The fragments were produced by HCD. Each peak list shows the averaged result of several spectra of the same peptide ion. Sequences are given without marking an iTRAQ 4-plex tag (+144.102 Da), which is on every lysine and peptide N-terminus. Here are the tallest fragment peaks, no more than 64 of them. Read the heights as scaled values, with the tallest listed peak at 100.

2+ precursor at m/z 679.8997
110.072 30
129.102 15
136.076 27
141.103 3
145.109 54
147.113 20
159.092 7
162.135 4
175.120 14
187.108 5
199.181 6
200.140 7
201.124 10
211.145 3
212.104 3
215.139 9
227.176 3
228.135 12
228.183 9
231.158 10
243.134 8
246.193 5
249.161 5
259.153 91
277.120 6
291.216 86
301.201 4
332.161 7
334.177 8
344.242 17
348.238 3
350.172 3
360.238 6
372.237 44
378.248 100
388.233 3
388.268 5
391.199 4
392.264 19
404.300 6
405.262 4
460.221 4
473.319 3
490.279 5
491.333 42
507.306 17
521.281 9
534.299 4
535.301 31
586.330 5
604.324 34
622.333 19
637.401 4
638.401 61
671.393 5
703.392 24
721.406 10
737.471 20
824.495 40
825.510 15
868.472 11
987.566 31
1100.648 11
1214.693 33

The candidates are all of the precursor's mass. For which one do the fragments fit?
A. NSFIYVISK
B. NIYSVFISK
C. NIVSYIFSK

Choice B, NIYSVFISK. Matched b and y ion counts: 7 for A, 14 for B and 8 for C.

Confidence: 99%
Identified fragments: 378.248 y2+; 259.153 b1+; 291.216 y1+; 638.401 y4+; 145.109 whole tag; 372.237 b2+; 491.333 y3+; 824.495 y6+; 604.324 b4-H2O+; 987.566 y7+; 535.301 b3+; 136.076 immonium Y; 703.392 b5-H2O+; 737.471 y5+; 622.333 b4+; 344.242 a2+; 507.306 a3+; 825.510 y6+ iso1; 1100.648 y8+; 868.472 b6+; 231.158 a1+; 201.124 int. IS; 721.406 b5+; 334.177 int. SVF; 332.161 int. YSV-H2O; 360.238 y2-H2O+; 671.393 precursor-NH3++; 187.108 int. SV; 350.172 int. YSV; 473.319 y3-H2O+